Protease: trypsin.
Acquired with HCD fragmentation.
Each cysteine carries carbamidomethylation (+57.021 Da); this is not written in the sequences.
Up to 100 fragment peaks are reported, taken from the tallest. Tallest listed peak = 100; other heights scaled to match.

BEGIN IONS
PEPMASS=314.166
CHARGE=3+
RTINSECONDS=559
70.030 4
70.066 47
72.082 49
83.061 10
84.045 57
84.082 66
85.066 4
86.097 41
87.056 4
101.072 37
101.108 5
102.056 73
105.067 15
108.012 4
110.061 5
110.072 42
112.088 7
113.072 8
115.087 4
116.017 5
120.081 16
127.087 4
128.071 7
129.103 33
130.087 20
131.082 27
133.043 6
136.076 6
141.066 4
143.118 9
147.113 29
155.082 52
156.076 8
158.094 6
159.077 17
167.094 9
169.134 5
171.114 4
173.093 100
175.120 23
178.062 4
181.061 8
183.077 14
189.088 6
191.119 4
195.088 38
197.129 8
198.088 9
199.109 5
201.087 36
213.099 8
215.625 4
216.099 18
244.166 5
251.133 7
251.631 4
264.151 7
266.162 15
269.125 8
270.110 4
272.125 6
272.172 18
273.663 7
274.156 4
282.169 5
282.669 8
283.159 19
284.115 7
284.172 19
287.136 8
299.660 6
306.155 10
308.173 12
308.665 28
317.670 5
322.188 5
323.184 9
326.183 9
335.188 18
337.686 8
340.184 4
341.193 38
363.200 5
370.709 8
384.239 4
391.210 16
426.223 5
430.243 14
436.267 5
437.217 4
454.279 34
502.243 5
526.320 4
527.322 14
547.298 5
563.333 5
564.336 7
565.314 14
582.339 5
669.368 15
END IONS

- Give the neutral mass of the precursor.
  First m/z − 1.00728, then × 3: 939.476 Da.

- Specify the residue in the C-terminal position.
  That is lysine (K).

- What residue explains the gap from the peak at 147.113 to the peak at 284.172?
  Taking the difference yields 137.059, in agreement with histidine (H), residue mass 137.059.

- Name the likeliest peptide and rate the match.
  AEASQLGHK
P(correct): 0.99

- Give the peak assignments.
  - 84.05: imm E-H2O
- 84.08: imm K-NH3
- 86.10: imm L/I
- 101.07: imm Q
- 101.11: imm K
- 102.06: imm E
- 110.07: imm H
- 129.10: y1-H2O+
- 130.09: y1-NH3+
- 147.11: y1+
- 173.09: a2+
- 183.08: b2-H2O+
- 201.09: b2+
- 266.16: y2-H2O+
- 269.13: internal ASQ-H2O
- 272.13: b3+
- 283.16: y5-NH3++
- 284.17: y2+
- 287.14: internal ASQ
- 308.17: internal LGH
- 323.18: y3-H2O+
- 326.18: y6-H2O++
- 335.19: y6++
- 341.19: y3+
- 370.71: y7++
- 426.22: y8-H2O++
- 436.27: y4-H2O+
- 454.28: y4+
- 565.31: y5-NH3+
- 582.34: y5+
- 669.37: y6+